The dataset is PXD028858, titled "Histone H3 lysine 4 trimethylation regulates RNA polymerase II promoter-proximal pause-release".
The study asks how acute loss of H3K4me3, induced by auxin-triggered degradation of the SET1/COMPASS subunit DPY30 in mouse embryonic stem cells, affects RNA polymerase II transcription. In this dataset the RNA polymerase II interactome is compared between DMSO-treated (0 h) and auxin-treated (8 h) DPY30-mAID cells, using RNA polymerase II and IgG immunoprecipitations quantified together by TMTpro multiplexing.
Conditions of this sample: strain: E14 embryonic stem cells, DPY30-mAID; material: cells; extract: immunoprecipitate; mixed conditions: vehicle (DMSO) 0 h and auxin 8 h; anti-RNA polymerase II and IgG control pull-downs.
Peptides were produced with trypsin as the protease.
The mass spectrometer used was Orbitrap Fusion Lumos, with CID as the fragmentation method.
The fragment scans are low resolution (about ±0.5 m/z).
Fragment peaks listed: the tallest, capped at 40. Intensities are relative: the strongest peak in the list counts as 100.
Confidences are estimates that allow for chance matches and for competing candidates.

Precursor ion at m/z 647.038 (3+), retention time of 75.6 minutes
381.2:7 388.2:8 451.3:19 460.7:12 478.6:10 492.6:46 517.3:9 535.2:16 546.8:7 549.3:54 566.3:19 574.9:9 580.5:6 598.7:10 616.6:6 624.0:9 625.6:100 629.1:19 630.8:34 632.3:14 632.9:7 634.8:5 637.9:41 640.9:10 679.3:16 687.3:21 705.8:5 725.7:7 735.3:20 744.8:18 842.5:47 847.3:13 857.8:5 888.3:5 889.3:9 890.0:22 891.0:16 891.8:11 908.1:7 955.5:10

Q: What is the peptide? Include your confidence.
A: (tmtpro)-GQPM(ox)IHIYLDK(tmtpro) (98%)

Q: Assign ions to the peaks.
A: y1 +K(tmtpro) at 451.3 | y2 +D at 566.3 | y3 +L at 679.3 | y4 +Y at 842.5 | y5 +I at 955.5 | y6^2+ +H at 546.8 | y9^2+ +PM(ox)I at 725.7 | b5 at 847.3 | b6^2+ +H at 492.6 | b7^2+ +I at 549.3 | b8^2+ +Y at 630.8 | b9^2+ +L at 687.3 | b10^2+ +D at 744.8

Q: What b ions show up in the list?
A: b5, b6, b7, b8, b9 and b10.

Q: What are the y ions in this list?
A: y1, y2, y3, y4, y5, y6 and y9.

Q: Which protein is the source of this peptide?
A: RNA-binding protein EWS (Ewsr1, Q61545), residues 393 to 403.